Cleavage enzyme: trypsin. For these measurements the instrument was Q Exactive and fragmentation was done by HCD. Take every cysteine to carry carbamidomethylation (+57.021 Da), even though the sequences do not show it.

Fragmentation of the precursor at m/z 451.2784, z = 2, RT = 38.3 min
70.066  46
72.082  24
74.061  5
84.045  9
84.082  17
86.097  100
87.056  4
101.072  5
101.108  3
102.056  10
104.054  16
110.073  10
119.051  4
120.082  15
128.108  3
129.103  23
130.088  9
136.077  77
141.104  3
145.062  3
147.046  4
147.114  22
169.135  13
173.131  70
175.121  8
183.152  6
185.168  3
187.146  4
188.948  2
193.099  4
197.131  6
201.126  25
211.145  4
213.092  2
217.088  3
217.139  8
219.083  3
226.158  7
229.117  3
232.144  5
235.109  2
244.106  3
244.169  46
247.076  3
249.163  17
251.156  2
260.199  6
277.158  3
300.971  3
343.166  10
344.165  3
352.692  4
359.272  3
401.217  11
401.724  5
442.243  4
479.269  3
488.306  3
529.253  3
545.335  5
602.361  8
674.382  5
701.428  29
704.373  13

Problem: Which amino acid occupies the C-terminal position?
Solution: Lysine, symbol K.

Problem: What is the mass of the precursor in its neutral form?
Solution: 900.542 Da, calculated as (m/z − 1.00728) × 2.

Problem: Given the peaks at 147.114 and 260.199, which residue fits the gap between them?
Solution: Measured gap 113.085 versus residue mass 113.084: a match to leucine or isoleucine (L/I).

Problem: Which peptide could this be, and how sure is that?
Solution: SIVNEVLK
Reliability: strong, 85%
Close rivals: LSDGVAVLK (very weak, 15%)

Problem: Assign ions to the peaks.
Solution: 72.08 imm. V, 84.05 imm. E-H2O, 84.08 imm. K-NH3, 86.10 imm. L/I, 87.06 imm. N, 101.11 imm. K, 102.06 imm. E, 129.10 y1-H2O, 130.09 y1-NH3, 147.11 y1, 173.13 a2, 201.13 b2, 260.20 y2, 343.17 int VNE, 359.27 y3, 488.31 y4, 602.36 y5, 701.43 y6

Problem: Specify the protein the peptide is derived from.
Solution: Prohibitin-2 (PHB2, Q99623), residues 135 to 142.

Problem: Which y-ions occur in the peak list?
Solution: y1, y2, y3, y4, y5 and y6.

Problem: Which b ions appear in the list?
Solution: b2.